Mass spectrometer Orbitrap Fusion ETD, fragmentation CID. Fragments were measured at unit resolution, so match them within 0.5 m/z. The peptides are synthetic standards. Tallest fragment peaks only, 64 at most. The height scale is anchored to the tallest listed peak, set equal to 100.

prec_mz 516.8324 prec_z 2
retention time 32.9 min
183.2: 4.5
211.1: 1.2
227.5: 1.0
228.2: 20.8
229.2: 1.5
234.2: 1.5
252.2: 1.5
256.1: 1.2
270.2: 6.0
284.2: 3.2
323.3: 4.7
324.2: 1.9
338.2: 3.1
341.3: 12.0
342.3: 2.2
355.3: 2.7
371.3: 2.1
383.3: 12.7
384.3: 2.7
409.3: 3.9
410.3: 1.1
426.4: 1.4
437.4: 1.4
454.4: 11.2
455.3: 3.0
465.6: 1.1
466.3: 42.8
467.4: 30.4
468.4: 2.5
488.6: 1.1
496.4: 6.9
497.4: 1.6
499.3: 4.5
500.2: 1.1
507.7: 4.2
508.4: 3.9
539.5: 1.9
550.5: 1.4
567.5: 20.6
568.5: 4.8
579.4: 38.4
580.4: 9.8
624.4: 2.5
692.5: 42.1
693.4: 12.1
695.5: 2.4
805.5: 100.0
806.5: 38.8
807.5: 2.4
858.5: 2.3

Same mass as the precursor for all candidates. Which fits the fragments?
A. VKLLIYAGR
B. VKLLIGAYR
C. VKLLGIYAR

Answer: B
The b and y ion matches total 12 for A, 16 for B and 12 for C.

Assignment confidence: 0.99
Matched peaks: 805.5 y7, 466.3 y4, 692.5 y6, 806.5 y7 13C, 579.4 y5, 228.2 b2, 567.5 b5, 693.4 y6 13C, 341.3 b3, 454.4 b4, 580.4 y5 13C, 568.5 b5 13C, 323.3 b3-18, 409.3 y3, 338.2 y2, 455.3 b4 13C, 624.4 b6, 695.5 b7, 858.5 b8, 410.3 y3 13C